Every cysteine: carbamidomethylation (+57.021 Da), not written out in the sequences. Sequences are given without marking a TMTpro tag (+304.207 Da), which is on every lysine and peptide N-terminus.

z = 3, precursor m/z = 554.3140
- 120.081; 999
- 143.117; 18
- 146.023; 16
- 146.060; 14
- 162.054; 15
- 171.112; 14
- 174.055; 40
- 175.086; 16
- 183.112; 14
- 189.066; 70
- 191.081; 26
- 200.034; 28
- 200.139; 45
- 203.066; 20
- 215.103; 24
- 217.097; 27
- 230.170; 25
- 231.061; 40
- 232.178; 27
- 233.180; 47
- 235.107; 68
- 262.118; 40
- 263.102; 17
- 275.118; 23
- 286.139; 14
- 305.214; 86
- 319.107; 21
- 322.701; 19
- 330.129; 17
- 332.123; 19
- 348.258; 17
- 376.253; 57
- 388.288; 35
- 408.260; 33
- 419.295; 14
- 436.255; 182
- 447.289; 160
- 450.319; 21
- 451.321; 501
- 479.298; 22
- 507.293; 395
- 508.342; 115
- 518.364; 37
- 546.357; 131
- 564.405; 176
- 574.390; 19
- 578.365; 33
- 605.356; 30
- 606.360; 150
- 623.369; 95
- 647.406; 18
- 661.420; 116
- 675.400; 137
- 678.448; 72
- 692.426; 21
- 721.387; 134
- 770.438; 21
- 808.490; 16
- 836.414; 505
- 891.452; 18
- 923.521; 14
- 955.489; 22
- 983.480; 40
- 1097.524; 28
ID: MAVDDFNLK
Reliability: 0.99
Alternative assignments: none in contention
PTMs: only the fixed ones
Formula: C62[13C]14H123N13[15N]4O21S
Mass error: +3.0 ppm
Explained intensity: 73%
Bond coverage: 8 of 8
Protein match: Keratin, type I cytoskeletal 23 (KRT23, Q9C075)
Residues: 152-160
Precursor neutral mass: 1659.920 Da
Order taken from the database: none
Peaks accounted for: 120.081 = Imm-F, 143.117 = internal AV-28, 171.112 = internal AV, 203.066 = internal DD-28, 215.103 = internal VD, 231.061 = internal DD, 235.107 = internal DF-28, 262.118 = internal FN, 263.102 = internal DF, 286.139 = internal AVD, 305.214 = cleaved tag, 330.129 = internal VDD, 408.260 = a1, 436.255 = b1, 451.321 = y1, 479.298 = a2, 507.293 = b2, 564.405 = y2, 578.365 = a3, 606.360 = b3, 661.420 = y3-17, 678.448 = y3, 721.387 = b4, 808.490 = y4-17, 836.414 = b5, 923.521 = y5-17, 955.489 = a6, 983.480 = b6, 1097.524 = b7

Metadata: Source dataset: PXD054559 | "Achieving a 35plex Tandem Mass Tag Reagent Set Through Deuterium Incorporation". The sample was obtained from Homo sapiens. Recorded for this sample: material: cells. The proteins underwent trypsin digestion. Which fragmentation method? HCD.